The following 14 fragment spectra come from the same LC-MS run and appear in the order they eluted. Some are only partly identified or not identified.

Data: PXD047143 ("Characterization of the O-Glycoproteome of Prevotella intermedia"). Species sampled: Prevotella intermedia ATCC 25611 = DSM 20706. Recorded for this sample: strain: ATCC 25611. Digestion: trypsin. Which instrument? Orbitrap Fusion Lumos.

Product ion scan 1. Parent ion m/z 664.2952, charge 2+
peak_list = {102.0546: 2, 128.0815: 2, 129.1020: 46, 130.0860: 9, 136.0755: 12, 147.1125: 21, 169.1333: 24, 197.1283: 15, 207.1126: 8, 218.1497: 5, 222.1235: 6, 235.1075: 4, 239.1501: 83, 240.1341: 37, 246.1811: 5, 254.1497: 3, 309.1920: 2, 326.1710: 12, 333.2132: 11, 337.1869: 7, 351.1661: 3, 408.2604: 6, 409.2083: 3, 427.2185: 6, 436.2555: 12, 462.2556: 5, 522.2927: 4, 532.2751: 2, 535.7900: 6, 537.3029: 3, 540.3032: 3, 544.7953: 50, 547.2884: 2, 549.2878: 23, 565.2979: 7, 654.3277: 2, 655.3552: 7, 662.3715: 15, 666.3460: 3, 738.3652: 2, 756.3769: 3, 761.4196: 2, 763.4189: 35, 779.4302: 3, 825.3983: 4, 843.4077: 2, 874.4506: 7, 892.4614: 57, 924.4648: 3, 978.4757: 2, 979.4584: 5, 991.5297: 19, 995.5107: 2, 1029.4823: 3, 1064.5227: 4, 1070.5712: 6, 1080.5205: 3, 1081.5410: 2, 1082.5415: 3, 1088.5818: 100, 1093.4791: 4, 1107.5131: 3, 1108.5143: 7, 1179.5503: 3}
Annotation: nothing assigned
Possible identities: unidentified
Precursor neutral mass: 1326.576 Da

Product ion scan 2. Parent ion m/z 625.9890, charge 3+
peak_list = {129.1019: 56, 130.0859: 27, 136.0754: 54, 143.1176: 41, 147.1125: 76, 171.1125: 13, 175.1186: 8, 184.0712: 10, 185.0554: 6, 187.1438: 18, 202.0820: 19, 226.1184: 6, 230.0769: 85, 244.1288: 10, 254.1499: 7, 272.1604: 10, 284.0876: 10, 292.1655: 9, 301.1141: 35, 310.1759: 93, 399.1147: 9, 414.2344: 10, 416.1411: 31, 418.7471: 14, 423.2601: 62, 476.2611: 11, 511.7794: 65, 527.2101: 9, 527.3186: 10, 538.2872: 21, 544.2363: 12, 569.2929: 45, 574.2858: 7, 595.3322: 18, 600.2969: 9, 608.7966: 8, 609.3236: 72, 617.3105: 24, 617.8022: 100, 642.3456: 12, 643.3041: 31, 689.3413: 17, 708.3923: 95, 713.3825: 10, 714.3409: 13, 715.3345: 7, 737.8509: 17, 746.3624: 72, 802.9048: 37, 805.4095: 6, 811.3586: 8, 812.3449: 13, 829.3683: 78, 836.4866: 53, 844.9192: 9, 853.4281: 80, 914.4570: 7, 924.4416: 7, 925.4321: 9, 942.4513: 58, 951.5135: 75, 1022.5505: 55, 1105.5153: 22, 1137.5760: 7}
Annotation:
- 175.1186: y1
- 689.3413: y11(2+)
- 746.3624: y12(2+)
- 802.9048: y13(2+)
- 853.4281: y14(2+)
- 171.1125: b2
- 272.1604: b3
- 737.8509: y12-NH3(2+)
- 844.9192: y14-NH3(2+)
- 254.1499: b3-H2O
- 569.2929: b6-NH3
- 143.1176: a2
- 136.0754: immonium Y
Possible identities: {"GITINSSH(cam)IEYETAKR": "unlikely", "GITINSSHIEYETAK(cam)R": "unlikely"}
Too few site-determining ions to place the modification firmly.
Precursor neutral mass: 1874.945 Da

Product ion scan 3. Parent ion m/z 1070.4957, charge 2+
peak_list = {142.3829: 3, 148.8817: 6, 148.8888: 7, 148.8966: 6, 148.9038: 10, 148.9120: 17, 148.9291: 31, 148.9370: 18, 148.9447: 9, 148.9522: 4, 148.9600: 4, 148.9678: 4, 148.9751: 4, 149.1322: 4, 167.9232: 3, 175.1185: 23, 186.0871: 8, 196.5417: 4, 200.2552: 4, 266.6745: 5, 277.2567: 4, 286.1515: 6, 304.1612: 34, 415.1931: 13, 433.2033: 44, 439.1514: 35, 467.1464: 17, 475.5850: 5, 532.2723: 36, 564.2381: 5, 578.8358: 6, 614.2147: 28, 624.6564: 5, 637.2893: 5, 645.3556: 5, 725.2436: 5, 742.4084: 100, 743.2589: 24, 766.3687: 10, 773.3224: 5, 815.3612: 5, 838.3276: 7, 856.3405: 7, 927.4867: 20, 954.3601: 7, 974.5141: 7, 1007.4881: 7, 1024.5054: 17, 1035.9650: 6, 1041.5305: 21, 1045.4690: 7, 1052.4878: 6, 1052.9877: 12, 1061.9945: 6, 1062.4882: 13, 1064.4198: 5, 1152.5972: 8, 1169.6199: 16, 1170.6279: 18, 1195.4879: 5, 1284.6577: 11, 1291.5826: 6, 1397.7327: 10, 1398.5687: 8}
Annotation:
- 175.1185: y1
- 304.1612: y2
- 433.2033: y3
- 532.2723: y4
- 645.3556: y5
- 742.4084: y6
- 927.4867: y8
- 1041.5305: y9
- 1169.6199: y10
- 1284.6577: y11
- 1397.7327: y12
- 186.0871: b2
- 467.1464: b5
- 614.2147: b6
- 743.2589: b7
- 856.3405: b8
- 286.1515: y2-H2O
- 415.1931: y3-H2O
- 1024.5054: y9-NH3
- 1152.5972: y10-NH3
- 725.2436: b7-H2O
- 838.3276: b8-H2O
- 1195.4879: b11-H2O
- 439.1514: a5
- 1170.6279: y10 isotope
Possible identities: {"NAAGEFELDKNGQPIVEER, carrying an aluminium ion in place of three protons (+23.958 Da) at an undetermined site": "probable"}
Precursor neutral mass: 2138.977 Da

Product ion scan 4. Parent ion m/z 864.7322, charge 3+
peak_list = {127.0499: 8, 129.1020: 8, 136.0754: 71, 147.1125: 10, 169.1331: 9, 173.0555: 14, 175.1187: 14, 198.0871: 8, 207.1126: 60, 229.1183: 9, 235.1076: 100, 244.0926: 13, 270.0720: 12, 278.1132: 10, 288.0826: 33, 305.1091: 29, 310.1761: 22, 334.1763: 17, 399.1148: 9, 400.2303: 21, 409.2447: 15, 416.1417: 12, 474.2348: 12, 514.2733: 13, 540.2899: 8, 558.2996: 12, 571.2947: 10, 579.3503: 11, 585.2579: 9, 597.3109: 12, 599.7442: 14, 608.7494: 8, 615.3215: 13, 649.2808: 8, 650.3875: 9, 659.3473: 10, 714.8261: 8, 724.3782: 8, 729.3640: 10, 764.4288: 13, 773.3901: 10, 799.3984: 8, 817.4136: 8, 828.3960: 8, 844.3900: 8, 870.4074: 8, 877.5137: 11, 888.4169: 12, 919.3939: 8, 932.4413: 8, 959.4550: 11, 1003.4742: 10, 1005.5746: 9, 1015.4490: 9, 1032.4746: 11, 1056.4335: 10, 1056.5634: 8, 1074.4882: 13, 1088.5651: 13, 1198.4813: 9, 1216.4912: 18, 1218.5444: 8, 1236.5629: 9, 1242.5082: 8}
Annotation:
- 175.1187: y1
- 400.2303: y3
- 558.2996: y5
- 659.3473: y6
- 817.4136: y8
- 932.4413: y9
- 1003.4742: y10
- 235.1076: b2
- 334.1763: b3
- 1056.4335: b9
- 540.2899: y5-H2O
- 799.3984: y8-H2O
- 207.1126: a2
- 136.0754: immonium Y
Possible identities: {"YAVENNNNLLVTGYADSATGTPQR plus an aluminium ion in place of three protons (+23.958 Da), site not determined": "possible"}
Precursor neutral mass: 2591.175 Da

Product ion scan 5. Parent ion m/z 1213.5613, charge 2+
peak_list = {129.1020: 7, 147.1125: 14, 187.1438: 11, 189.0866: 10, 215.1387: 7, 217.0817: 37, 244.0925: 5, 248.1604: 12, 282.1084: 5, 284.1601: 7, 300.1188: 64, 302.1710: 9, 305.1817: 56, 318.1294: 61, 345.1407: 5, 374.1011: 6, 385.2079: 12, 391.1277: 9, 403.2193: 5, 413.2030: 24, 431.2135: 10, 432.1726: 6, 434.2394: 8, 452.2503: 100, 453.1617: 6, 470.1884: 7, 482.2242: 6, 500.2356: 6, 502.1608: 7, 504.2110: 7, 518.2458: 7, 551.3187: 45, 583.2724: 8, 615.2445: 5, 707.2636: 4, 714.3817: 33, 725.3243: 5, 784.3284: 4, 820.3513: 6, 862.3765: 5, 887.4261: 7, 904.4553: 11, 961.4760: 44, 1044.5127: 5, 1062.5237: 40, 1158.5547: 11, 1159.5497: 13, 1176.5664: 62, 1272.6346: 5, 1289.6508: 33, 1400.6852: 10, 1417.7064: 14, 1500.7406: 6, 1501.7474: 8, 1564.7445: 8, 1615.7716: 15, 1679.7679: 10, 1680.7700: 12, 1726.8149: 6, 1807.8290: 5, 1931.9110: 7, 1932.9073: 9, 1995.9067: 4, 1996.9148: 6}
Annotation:
- 147.1125: y1
- 248.1604: y2
- 305.1817: y3
- 452.2503: y4
- 551.3187: y5
- 714.3817: y6
- 904.4553: y7
- 961.4760: y8
- 1062.5237: y9
- 1176.5664: y10
- 1289.6508: y11
- 1417.7064: y12
- 1564.7445: y13
- 1679.7679: y14
- 1807.8290: y15
- 1995.9067: y17
- 217.0817: b2
- 318.1294: b3
- 431.2135: b4
- 518.2458: b5
- 862.3765: b8
- 129.1020: y1-H2O
- 434.2394: y4-H2O
- 887.4261: y7-NH3
- 1044.5127: y9-H2O
- 1158.5547: y10-H2O
- 1159.5497: y10-NH3
- 1272.6346: y11-NH3
- 1400.6852: y12-NH3
- 1500.7406: y13-CH4SO
- 1615.7716: y14-CH4SO
- 1931.9110: y17-CH4SO
- 300.1188: b3-H2O
- 413.2030: b4-H2O
- 500.2356: b5-H2O
- 189.0866: a2
- 403.2193: a4
- 187.1438: internal-TI-CO
- 215.1387: internal-TI
- 244.0925: internal-QD
- 284.1601: internal-TIS-H2O
- 302.1710: internal-TIS
- 345.1407: internal-TQD
- 391.1277: internal-QDM(ox)
- 432.1726: internal-STQD
- 504.2110: internal-DM(ox)QL
- 1501.7474: y13-CH4SO isotope
- 1680.7700: y14 isotope
- 1932.9073: y17-CH4SO isotope
- 1996.9148: y17 isotope
Possible identities: {"SETISTQDM(ox)QLNTGW(kyn)YVFGTK": "probable"}
Bonds covered: 19 of 20; Precursor neutral mass: 2425.108 Da

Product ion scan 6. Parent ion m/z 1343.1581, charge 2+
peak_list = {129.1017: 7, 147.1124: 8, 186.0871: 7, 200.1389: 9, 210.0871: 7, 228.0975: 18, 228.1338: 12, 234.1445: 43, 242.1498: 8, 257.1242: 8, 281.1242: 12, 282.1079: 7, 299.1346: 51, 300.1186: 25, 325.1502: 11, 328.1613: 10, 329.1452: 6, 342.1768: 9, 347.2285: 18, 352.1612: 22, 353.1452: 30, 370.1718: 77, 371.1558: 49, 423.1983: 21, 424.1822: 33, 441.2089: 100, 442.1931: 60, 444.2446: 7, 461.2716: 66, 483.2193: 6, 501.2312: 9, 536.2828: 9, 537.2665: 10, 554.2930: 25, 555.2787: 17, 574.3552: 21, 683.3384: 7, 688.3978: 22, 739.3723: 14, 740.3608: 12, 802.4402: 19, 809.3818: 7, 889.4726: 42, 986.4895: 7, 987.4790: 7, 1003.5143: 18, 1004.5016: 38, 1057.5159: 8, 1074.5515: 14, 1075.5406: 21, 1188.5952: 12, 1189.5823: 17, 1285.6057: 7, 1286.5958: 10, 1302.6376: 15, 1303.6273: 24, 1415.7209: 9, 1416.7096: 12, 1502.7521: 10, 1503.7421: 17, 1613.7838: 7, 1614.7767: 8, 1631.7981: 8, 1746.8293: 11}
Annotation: nothing assigned
Possible identities: no confident match
Precursor neutral mass: 2684.302 Da

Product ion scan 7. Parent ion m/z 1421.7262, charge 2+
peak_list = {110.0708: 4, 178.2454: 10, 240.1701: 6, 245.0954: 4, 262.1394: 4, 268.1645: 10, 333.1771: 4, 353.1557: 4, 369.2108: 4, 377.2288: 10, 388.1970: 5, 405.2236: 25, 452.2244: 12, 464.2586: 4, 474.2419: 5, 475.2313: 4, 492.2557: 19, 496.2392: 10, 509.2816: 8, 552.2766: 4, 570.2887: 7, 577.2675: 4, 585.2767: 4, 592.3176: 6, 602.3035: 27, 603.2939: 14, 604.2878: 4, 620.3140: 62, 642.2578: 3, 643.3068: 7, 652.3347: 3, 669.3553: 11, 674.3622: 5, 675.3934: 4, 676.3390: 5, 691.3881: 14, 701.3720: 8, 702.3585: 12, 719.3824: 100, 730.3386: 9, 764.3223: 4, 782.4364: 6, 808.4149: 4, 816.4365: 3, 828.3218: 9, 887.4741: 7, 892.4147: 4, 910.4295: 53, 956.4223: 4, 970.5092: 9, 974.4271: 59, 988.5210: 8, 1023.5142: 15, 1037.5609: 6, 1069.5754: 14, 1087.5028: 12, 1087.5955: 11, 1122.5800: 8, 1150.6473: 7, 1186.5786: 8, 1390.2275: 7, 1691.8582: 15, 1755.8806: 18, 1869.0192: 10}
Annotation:
- 262.1394: y2
- 333.1771: y3
- 496.2392: y4
- 643.3068: y5
- 730.3386: y6
- 974.4271: y8
- 1087.5028: y9
- 1186.5786: y10
- 268.1645: b2
- 405.2236: b3
- 492.2557: b4
- 620.3140: b5
- 719.3824: b6
- 816.4365: b7
- 887.4741: b8
- 988.5210: b9
- 1087.5955: b10
- 1869.0192: b18
- 910.4295: y8-CH4SO
- 956.4223: y8-H2O
- 1023.5142: y9-CH4SO
- 1122.5800: y10-CH4SO
- 1691.8582: y16-CH4SO
- 388.1970: b3-NH3
- 474.2419: b4-H2O
- 475.2313: b4-NH3
- 602.3035: b5-H2O
- 701.3720: b6-H2O
- 702.3585: b6-NH3
- 970.5092: b9-H2O
- 1069.5754: b10-H2O
- 240.1701: a2
- 377.2288: a3
- 464.2586: a4
- 592.3176: a5
- 691.3881: a6
- 245.0954: internal-PM(ox)
- 353.1557: internal-HSQ
- 369.2108: internal-VPAT
- 452.2244: internal-HSQV
- 570.2887: internal-PANSSI
- 642.2578: internal-PM(ox)SFY
- 110.0708: immonium H
Possible identities: {"(+26)-QLHSQVPATVPANSSIVLPM(ox)SFYADK": "probable", "(+26)-QLHSQVPATVPANSSIVLP(ox)MSFYADK": "unlikely"}
Too few site-determining ions to place the modification firmly.
Bonds covered: 17 of 25; Precursor neutral mass: 2841.438 Da

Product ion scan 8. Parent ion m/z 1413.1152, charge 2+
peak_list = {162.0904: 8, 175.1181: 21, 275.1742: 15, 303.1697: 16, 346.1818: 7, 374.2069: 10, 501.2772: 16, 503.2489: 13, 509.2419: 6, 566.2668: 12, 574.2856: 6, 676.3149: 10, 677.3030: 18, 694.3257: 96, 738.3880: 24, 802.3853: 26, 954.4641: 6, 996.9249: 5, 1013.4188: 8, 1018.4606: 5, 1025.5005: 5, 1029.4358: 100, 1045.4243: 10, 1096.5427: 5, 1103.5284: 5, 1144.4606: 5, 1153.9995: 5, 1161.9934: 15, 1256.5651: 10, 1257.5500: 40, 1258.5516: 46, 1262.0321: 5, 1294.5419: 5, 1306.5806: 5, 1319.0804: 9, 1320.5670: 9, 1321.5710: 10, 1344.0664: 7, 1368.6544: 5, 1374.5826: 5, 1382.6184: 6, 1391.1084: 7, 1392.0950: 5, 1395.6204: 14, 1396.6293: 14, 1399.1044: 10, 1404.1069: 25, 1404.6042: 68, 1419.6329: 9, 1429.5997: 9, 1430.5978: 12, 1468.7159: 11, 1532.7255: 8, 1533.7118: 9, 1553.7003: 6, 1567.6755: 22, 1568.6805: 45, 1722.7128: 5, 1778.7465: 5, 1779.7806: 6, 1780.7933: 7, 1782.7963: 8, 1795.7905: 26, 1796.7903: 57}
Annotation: nothing assigned
Possible identities: unidentified
Precursor neutral mass: 2824.216 Da

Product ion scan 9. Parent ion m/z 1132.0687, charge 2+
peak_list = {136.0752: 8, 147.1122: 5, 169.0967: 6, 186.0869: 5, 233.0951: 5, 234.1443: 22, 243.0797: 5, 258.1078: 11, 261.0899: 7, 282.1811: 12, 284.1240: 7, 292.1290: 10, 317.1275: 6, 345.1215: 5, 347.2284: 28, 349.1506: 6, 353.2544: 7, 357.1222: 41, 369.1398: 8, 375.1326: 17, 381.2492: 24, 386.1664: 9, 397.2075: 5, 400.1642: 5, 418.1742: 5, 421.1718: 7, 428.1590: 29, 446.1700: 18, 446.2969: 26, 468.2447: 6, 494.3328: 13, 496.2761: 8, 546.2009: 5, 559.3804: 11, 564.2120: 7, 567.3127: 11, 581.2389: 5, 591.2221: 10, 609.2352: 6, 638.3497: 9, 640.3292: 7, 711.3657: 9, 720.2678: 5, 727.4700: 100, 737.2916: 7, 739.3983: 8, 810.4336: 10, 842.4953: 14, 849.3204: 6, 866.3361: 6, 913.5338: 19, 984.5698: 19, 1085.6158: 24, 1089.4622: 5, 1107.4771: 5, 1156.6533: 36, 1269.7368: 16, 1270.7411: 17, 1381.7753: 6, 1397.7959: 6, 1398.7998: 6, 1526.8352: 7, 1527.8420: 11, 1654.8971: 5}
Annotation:
- 147.1122: y1
- 234.1443: y2
- 347.2284: y3
- 446.2969: y4
- 559.3804: y5
- 727.4700: y7
- 842.4953: y8
- 913.5338: y9
- 984.5698: y10
- 1085.6158: y11
- 1156.6533: y12
- 1269.7368: y13
- 1397.7959: y14
- 1526.8352: y15
- 1654.8971: y16
- 261.0899: b2
- 375.1326: b3
- 446.1700: b4
- 609.2352: b5
- 737.2916: b6
- 866.3361: b7
- 1107.4771: b9
- 243.0797: b2-H2O
- 357.1222: b3-H2O
- 428.1590: b4-H2O
- 591.2221: b5-H2O
- 720.2678: b6-NH3
- 1089.4622: b9-H2O
- 233.0951: a2
- 418.1742: a4
- 581.2389: a5
- 169.0967: internal-PA
- 186.0869: internal-NA
- 258.1078: internal-QQ(deam)
- 282.1811: internal-PAL
- 284.1240: internal-ADP
- 292.1290: internal-YQ
- 317.1275: internal-MNA
- 349.1506: internal-NAY
- 381.2492: internal-PALV
- 386.1664: internal-QQ(deam)Q
- 397.2075: internal-DPAL
- 421.1718: internal-YQQ(deam)
- 494.3328: internal-PALVI
- 136.0752: immonium Y
- 1270.7411: y13 isotope
- 1398.7998: y14 isotope
- 1527.8420: y15 isotope
Possible identities: {"EMNAYQQ(deam)QLATAADPALVISK": "probable"}
Bonds covered: 18 of 20; Precursor neutral mass: 2262.123 Da

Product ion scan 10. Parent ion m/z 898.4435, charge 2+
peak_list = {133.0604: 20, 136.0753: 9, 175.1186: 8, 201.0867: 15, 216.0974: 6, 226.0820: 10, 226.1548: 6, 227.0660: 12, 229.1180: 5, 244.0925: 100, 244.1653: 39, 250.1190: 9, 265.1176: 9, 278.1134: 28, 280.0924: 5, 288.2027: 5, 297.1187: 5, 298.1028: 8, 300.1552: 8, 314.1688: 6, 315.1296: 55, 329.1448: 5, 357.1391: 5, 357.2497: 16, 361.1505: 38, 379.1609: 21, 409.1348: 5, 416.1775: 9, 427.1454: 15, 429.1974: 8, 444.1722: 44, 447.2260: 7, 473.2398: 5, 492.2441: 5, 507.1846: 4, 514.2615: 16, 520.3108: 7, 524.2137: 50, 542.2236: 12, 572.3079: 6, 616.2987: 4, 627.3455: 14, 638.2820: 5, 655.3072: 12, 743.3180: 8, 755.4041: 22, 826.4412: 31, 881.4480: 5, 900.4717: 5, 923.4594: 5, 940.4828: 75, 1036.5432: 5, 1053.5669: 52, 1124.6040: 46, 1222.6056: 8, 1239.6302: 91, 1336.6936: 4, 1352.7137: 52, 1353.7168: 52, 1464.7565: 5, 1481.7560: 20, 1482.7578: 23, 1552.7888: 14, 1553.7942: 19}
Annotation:
- 175.1186: y1
- 288.2027: y2
- 514.2615: y4
- 627.3455: y5
- 755.4041: y6
- 826.4412: y7
- 940.4828: y8
- 1053.5669: y9
- 1124.6040: y10
- 1239.6302: y11
- 1352.7137: y12
- 1481.7560: y13
- 1552.7888: y14
- 244.0925: b2
- 315.1296: b3
- 444.1722: b4
- 743.3180: b7
- 923.4594: y8-NH3
- 1036.5432: y9-NH3
- 1222.6056: y11-NH3
- 226.0820: b2-H2O
- 227.0660: b2-NH3
- 297.1187: b3-H2O
- 298.1028: b3-NH3
- 427.1454: b4-NH3
- 216.0974: a2
- 416.1775: a4
- 201.0867: internal-AE
- 229.1180: internal-ID
- 300.1552: internal-IDA
- 314.1688: internal-AEI
- 329.1448: internal-QAE
- 429.1974: internal-AEID
- 1353.7168: y12 isotope
- 1482.7578: y13 isotope
- 1553.7942: y14 isotope
Possible identities: {"DQAEIDALNAQIN(-nh3)ELR": "likely"}
Precursor neutral mass: 1794.872 Da

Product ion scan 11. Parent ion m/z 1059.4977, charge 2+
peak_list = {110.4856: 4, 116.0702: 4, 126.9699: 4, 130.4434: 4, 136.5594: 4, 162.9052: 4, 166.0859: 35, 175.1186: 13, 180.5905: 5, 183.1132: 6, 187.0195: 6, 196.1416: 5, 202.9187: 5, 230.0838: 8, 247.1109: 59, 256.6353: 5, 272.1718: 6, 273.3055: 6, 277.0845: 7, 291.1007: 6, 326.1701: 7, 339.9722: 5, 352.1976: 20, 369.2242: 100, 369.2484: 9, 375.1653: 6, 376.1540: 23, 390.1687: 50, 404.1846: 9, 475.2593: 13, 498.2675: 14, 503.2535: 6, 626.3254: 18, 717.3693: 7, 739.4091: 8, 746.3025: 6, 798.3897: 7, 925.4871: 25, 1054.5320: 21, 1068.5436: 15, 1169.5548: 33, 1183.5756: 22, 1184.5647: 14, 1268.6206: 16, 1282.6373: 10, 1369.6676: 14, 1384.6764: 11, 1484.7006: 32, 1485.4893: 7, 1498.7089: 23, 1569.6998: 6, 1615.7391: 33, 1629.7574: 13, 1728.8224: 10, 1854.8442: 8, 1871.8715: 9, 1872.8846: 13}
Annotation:
- 175.1186: y1
- 272.1718: y2
- 369.2242: y3
- 498.2675: y4
- 626.3254: y5
- 739.4091: y6
- 925.4871: y7
- 1054.5320: y8
- 1169.5548: y9
- 1268.6206: y10
- 1369.6676: y11
- 1484.7006: y12
- 1615.7391: y13
- 1728.8224: y14
- 1871.8715: y15
- 247.1109: b2
- 390.1687: b3
- 503.2535: b4
- 352.1976: y3-NH3
- 1854.8442: y15-NH3
- 183.1132: b2-CH4SO
- 326.1701: b3-CH4SO
- 475.2593: a4
- 291.1007: internal-M(ox)E(me)
- 404.1846: internal-M(ox)E(me)L
- 1872.8846: y15 isotope
Possible identities: {"VM(ox)E(me)LMDTVDEWIQEPPR": "probable"}
Bonds covered: 15 of 16; Protein's organism: Prevotella intermedia; Precursor neutral mass: 2116.981 Da

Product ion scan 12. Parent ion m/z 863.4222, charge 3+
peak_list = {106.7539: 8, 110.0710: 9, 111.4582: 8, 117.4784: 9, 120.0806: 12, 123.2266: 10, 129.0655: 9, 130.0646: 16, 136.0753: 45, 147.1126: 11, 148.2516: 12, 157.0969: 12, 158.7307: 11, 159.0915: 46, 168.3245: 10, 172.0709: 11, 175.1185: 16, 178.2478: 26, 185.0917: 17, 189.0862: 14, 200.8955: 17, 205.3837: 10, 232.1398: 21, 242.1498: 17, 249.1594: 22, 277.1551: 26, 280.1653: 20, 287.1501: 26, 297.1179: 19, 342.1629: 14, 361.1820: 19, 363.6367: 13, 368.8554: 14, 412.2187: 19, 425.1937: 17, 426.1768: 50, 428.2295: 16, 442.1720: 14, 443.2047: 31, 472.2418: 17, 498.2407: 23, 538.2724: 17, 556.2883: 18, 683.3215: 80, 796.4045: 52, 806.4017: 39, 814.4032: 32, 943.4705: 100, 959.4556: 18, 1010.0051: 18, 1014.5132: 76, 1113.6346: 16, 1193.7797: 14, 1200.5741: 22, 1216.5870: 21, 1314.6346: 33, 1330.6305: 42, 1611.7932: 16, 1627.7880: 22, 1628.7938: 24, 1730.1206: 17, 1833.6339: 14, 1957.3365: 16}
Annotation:
- 175.1185: y1
- 232.1398: y2
- 361.1820: y3
- 498.2407: y4
- 683.3215: y6
- 342.1629: y6(2+)
- 796.4045: y7
- 943.4705: y8
- 472.2418: y8(2+)
- 1014.5132: y9
- 1216.5870: y10
- 1330.6305: y11
- 1627.7880: y14
- 814.4032: y14(2+)
- 443.2047: b3
- 556.2883: b4
- 425.1937: b3-H2O
- 426.1768: b3-NH3
- 538.2724: b4-H2O
- 1628.7938: b13-NH3
- 287.1501: a2
- 157.0969: internal-PS-CO
- 185.0917: internal-PS
- 242.1498: internal-QI
- 249.1594: internal-IY-CO
- 277.1551: internal-IY
- 412.2187: internal-PSIN
- 428.2295: internal-WQI
- 110.0710: immonium H
- 120.0806: immonium F
- 136.0753: immonium Y
- 159.0915: immonium W
Possible identities: {"QWQIYIEPSINW(ox)AFLGQHEGR": "possible"}
Precursor neutral mass: 2587.245 Da

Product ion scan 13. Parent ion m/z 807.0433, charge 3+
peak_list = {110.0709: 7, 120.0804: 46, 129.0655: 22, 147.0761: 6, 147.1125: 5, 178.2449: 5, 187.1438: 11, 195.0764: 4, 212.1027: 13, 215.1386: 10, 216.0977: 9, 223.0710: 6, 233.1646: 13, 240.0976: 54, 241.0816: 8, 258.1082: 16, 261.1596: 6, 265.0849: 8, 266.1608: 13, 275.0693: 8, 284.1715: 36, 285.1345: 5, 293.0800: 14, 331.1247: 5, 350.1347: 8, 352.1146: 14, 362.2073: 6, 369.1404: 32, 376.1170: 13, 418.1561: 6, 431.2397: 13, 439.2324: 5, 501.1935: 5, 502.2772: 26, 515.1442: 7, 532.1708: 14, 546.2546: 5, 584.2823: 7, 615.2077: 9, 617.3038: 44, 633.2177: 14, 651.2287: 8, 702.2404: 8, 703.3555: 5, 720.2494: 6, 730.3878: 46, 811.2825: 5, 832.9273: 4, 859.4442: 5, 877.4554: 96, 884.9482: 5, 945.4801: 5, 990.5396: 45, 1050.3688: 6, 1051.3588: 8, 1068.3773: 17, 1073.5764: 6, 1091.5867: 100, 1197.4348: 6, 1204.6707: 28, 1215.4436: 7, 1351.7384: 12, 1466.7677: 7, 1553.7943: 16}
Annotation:
- 147.1125: y1
- 284.1715: y2
- 431.2397: y3
- 502.2772: y4
- 617.3038: y5
- 730.3878: y6
- 877.4554: y7
- 439.2324: y7(2+)
- 990.5396: y8
- 1091.5867: y9
- 1204.6707: y10
- 1351.7384: y11
- 1466.7677: y12
- 1553.7943: y13
- 884.9482: y15(2+)
- 258.1082: b2
- 651.2287: b5
- 1068.3773: b9
- 1215.4436: b10
- 266.1608: y2-H2O
- 859.4442: y7-H2O
- 1073.5764: y9-H2O
- 240.0976: b2-H2O
- 241.0816: b2-NH3
- 369.1404: b3-H2O
- 532.1708: b4-H2O
- 633.2177: b5-H2O
- 720.2494: b6-H2O
- 1050.3688: b9-H2O
- 1051.3588: b9-NH3
- 1197.4348: b10-H2O
- 187.1438: internal-IT-CO
- 215.1386: internal-IT
- 216.0977: internal-SQ
- 233.1646: internal-FI-CO
- 261.1596: internal-FI
- 265.0849: internal-M(diox)T
- 275.0693: internal-EM(diox)-H2O
- 285.1345: internal-FH
- 293.0800: internal-EM(diox)
- 331.1247: internal-QSD
- 350.1347: internal-SDF
- 352.1146: internal-M(diox)TS
- 362.2073: internal-FIT
- 418.1561: internal-SQSD
- 110.0709: immonium H
- 120.0804: immonium F
Possible identities: {"EQEM(diox)TSQSDFITLFIDAFHK": "probable"}
Bonds covered: 15 of 19; Precursor neutral mass: 2418.108 Da

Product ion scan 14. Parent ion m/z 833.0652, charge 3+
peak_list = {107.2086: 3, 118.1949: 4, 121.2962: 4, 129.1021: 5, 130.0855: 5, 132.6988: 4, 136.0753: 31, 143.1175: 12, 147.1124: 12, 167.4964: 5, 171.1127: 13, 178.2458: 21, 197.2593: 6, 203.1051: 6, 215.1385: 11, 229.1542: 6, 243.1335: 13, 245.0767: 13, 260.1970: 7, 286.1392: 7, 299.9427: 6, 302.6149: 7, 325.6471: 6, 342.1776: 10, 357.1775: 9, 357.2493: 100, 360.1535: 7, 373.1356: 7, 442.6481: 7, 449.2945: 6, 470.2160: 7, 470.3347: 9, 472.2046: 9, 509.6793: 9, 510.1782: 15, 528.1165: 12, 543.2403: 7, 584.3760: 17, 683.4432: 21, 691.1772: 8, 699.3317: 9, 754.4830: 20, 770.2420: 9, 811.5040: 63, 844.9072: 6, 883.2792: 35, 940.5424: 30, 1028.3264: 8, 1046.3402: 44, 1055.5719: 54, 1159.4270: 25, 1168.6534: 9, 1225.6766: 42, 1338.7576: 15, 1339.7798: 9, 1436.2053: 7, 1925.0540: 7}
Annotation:
- 147.1124: y1
- 260.1970: y2
- 357.2493: y3
- 470.3347: y4
- 584.3760: y5
- 683.4432: y6
- 754.4830: y7
- 811.5040: y8
- 940.5424: y9
- 1055.5719: y10
- 1168.6534: y11
- 1225.6766: y12
- 1338.7576: y13
- 243.1335: b2
- 357.1775: b3
- 883.2792: b7
- 1046.3402: b8
- 1159.4270: b9
- 129.1021: y1-H2O
- 130.0855: y1-NH3
- 1028.3264: b8-H2O
- 215.1385: a2
- 143.1175: internal-IG-CO
- 171.1127: internal-IG
- 245.0767: internal-DE
- 286.1392: internal-GLD
- 342.1776: internal-GAVN
- 373.1356: internal-DEGA
- 136.0753: immonium Y
Possible identities: {"LENPFDNYIIGLDEGAVNIPLK with an iron(III) ion in place of three protons (+52.911 Da) (unlocalised)": "possible", "LENPFDNYILGLDEGAVNIPLK, carrying an iron(III) ion in place of three protons (+52.911 Da) at an undetermined site": "possible"}
The I/L forms fit the peaks equally well.
Precursor neutral mass: 2496.174 Da